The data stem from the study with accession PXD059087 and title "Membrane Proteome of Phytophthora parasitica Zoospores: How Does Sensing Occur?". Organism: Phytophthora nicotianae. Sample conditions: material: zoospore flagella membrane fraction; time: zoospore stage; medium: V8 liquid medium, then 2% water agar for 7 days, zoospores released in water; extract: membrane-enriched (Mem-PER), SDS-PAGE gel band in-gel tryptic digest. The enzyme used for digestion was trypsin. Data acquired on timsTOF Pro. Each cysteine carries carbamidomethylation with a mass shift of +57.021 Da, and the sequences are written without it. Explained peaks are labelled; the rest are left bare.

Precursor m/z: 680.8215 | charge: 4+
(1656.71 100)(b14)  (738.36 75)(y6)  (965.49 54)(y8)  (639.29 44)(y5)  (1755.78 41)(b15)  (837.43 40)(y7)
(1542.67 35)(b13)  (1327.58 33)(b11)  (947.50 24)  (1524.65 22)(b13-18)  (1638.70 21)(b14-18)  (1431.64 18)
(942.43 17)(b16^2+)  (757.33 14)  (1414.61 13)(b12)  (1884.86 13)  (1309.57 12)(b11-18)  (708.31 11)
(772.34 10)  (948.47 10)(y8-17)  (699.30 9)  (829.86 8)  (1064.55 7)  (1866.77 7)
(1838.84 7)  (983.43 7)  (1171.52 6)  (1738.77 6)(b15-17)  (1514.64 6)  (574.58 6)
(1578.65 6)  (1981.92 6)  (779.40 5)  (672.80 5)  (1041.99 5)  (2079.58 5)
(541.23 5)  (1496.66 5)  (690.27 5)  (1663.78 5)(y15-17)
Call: EIYHHVTCATDSQNVQVVFNACK (0.90)
Modified residues: only the fixed ones
Error: +3.2 ppm
Matched intensity: 73%
Bond coverage: 8 of 22
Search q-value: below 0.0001
Precursor neutral mass: 2719.257 Da
Order not fixed by the main ion series: E1-D11, F19-K23